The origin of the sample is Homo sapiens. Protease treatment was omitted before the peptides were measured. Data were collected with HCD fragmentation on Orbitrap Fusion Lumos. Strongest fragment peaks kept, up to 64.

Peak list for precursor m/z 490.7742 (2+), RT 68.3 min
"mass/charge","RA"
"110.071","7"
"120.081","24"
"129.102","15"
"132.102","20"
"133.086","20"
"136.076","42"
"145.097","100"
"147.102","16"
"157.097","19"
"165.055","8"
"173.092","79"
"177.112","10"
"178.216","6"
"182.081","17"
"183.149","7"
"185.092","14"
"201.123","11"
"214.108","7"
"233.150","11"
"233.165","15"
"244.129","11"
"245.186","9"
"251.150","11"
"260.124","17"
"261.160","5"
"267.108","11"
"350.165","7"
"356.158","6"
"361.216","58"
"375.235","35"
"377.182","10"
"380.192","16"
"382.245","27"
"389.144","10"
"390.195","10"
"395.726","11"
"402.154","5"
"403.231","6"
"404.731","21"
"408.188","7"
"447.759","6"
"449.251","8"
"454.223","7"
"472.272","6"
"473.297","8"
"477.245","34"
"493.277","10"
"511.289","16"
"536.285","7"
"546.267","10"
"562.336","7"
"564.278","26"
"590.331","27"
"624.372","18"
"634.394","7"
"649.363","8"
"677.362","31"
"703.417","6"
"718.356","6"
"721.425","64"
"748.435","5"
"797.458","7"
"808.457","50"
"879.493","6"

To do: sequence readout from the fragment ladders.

Precursor m/z 490.7742, charge 2+, neutral mass 979.534 Da.

y-ion ladder, read starting at the C-terminus, from H2O plus a proton (19.018):
y1 132.102: +113.084 = L/I
y2 245.186: +113.084 = L/I
y3 382.245: +137.059 = H
y4 511.289: +129.044 = E
y5 624.372: +113.083 = L/I
y6 721.425: +97.053 = P
y7 808.457: +87.032 = S
y8 879.493: +71.036 = A
The whole peptide (MH+) lies 101.05 above the last y ion, matching T

b series from the N-terminal end, starting value H+ (1.007):
b2 173.092: +172.085 = possibly A + T (order not shown)
b3 260.124: +87.032 = S

The peptide comes out as TASPLEHIL, calculated mass 979.534 Da. Note that the steps do not separate L from I.

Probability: 0.99
Fragment matches:
110.071: immonium H
132.102: y(1)+
145.097: a(2)+
157.097: int(SP-CO)
173.092: b(2)+
185.092: int(SP)
245.186: y(2)+
251.150: int(HI)
260.124: b(3)+
267.108: int(EH)
361.216: y(6)++
380.192: int(LEH)
382.245: y(3)+
395.726: y(7)-H2O++
404.731: y(7)++
477.245: int(PLEH)
493.277: y(4)-H2O+
511.289: y(4)+
590.331: int(PLEHI)
624.372: y(5)+
703.417: y(6)-H2O+
718.356: b(7)-H2O+
721.425: y(6)+
808.457: y(7)+
879.493: y(8)+